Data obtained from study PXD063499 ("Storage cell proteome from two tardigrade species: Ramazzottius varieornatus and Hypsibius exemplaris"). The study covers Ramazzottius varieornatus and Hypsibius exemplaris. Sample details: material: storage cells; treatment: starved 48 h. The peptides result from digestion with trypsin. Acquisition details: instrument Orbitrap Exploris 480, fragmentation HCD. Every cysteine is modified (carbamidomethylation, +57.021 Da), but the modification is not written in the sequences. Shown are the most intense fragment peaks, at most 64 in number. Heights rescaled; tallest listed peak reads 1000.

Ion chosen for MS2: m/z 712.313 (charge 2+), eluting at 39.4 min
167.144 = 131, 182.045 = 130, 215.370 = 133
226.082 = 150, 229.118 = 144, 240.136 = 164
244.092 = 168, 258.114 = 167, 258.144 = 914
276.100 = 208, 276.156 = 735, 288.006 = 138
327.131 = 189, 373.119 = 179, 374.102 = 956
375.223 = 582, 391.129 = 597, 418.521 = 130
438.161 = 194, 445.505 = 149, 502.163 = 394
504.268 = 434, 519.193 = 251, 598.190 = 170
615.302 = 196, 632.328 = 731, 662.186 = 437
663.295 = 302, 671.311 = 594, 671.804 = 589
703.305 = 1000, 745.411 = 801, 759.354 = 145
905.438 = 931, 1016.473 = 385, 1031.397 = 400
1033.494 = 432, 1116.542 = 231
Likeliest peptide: QDM(ox)QCLQEVEK [99%]
Modified residues: oxidation on M3
Matched intensity: 78%
Bonds covered: 8 of 10
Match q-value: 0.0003
Organism: Ramazzottius varieornatus
Stretches of unproven order: Q1-D2, E10-K11
Peak assignments: prec-H2O(2+) at 703.305; b3-NH3 at 374.102; y7 at 905.438; y2-H2O at 258.144; y6 at 745.411; y2 at 276.156; y5 at 632.328; b3 at 391.129; y3 at 375.223; b5-NH3 at 662.186; y4 at 504.268; y8 at 1033.494; b8-H2O at 1031.397; b4-NH3 at 502.163; y8-NH3 at 1016.473; b4 at 519.193; y9-CH4SO at 1116.542; int. M(ox)Q at 276.100; y5-NH3 at 615.302; b3-CH4SO at 327.131; b3-H2O at 373.119; b2 at 244.092; b2-H2O at 226.082; int. EV at 229.118